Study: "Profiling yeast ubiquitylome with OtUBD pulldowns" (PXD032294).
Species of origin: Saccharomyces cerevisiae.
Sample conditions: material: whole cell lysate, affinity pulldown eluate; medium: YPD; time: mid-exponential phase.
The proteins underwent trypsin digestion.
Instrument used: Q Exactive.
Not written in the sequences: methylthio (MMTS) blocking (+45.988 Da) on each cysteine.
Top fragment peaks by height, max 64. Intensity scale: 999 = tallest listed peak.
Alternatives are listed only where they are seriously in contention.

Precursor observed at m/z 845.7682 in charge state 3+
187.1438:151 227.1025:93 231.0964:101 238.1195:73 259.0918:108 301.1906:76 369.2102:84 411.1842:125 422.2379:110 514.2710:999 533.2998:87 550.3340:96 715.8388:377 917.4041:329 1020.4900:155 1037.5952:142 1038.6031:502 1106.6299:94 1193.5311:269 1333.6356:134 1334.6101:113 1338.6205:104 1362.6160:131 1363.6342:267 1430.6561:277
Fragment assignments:
* 227.1025 = int PE
* 231.0964 = a2+
* 259.0918 = b2+
* 411.1842 = int PPES
* 422.2379 = int PPVQ
* 514.2710 = y4+
* 715.8388 = y12++
* 1020.4900 = y8+
* 1430.6561 = y12+
ID: EELLAKPPVQPPESPFFDPQNR [low]
Observed mass: 2534.283 Da